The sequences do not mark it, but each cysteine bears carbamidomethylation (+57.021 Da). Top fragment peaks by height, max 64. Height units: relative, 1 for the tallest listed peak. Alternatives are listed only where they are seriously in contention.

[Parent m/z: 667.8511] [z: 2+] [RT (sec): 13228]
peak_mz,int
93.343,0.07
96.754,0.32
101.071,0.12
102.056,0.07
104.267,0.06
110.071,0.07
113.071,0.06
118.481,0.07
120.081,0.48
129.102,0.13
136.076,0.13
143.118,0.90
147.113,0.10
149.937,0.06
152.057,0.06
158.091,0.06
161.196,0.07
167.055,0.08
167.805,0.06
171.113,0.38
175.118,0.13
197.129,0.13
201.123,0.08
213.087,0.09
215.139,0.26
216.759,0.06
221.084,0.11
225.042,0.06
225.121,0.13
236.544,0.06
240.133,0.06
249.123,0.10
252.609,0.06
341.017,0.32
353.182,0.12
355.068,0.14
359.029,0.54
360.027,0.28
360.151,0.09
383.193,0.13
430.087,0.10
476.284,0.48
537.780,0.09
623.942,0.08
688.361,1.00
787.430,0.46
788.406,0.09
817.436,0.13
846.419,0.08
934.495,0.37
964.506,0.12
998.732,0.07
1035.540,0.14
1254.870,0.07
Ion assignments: 175.118 -> y1, 476.284 -> y4, 688.361 -> y6, 787.430 -> y7, 934.495 -> y8, 1035.540 -> y9, 171.113 -> b2, 158.091 -> y1-NH3, 383.193 -> b4-H2O, 143.118 -> a2, 197.129 -> int VP, 201.123 -> int IS, 213.087 -> int PD, 215.139 -> int TI, 249.123 -> int TF, 102.056 -> imm. E, 120.081 -> imm. F
Candidate: GIETFVPDTISR
Conf.: almost certain, 99%
Calculated mass: 1333.6878 Da
Precursor mass error: -0.1 ppm
Bonds covered: 7 of 11
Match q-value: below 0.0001
Protein match: NADH dehydrogenase [ubiquinone] 1 alpha subcomplex subunit 11 (TRIADDRAFT_58155, B3S111)
Residues: 166-177
Order not shown by the fragments: G1-I2, P7-D8, T9-S11

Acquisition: Source organism: Trichoplax sp. H2. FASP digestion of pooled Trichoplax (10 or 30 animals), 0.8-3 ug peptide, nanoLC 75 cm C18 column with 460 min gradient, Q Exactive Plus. Conditions of this sample: material: whole animals. Peptides were produced with trypsin as the protease. The experiment used HCD for fragmentation.